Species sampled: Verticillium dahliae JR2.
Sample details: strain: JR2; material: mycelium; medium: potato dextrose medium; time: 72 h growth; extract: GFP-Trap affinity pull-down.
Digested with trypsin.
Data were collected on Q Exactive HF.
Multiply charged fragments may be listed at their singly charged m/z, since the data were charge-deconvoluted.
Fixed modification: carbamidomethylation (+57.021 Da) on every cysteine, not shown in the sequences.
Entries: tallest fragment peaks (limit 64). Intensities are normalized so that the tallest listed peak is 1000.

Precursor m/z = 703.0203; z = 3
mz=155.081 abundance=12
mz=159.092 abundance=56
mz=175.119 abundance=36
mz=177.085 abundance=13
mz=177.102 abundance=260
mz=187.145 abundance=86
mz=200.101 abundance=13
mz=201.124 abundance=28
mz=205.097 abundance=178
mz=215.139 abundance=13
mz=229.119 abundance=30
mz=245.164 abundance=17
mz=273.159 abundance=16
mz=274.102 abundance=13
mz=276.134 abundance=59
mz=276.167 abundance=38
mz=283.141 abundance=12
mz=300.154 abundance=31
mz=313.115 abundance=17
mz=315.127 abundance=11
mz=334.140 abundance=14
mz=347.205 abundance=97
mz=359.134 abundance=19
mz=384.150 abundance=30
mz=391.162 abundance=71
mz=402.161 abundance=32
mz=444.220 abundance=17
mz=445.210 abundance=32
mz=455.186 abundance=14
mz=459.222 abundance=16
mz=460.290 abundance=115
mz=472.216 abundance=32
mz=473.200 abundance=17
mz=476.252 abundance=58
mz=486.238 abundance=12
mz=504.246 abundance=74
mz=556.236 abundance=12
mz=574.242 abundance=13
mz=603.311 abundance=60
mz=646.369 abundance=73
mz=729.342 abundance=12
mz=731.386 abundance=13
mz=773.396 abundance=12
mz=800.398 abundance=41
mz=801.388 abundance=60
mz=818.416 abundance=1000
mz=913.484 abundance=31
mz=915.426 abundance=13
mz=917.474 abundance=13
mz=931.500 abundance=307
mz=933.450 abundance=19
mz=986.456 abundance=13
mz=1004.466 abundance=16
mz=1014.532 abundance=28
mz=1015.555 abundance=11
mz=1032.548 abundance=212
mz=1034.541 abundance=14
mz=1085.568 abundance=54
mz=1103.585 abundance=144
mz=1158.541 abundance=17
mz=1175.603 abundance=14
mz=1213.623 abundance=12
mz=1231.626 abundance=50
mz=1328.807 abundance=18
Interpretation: GFADLVSDAGAATLN[Deamidated]GWLATR
Certainty: fairly confident
Error: +0.4 ppm | Matched intensity: 88% | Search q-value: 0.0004 | Neutral mass: 2106.039 Da
Fragment assignments: y7 818.416, y8 931.500, a2 177.102, y9 1032.548, b2 205.097, y10 1103.585, y4 460.290, y3 347.205, internal TL-CO 187.145, b5 504.246, y5 646.369, b4 391.162, y7-NH3 801.388, b6 603.311, b3 276.134, a5 476.252, W immonium 159.092, y10-H2O 1085.568, y7-H2O 800.398, y2 276.167, y1 175.119, internal LN[Deamidated]GW 472.216, internal ADL 300.154, y8-H2O 913.484, internal DL 229.119, internal DL-CO 201.124, y9-H2O 1014.532, internal N[Deamidated]GW 359.134, b13-H2O 1158.541, b11 1004.466, internal FAD 334.140, internal SDA 274.102, b10-H2O 915.426, b11-H2O 986.456, internal AGA 200.101, internal TL 215.139, y12-H2O 1213.623, b5-H2O 486.238, internal DAGA 315.127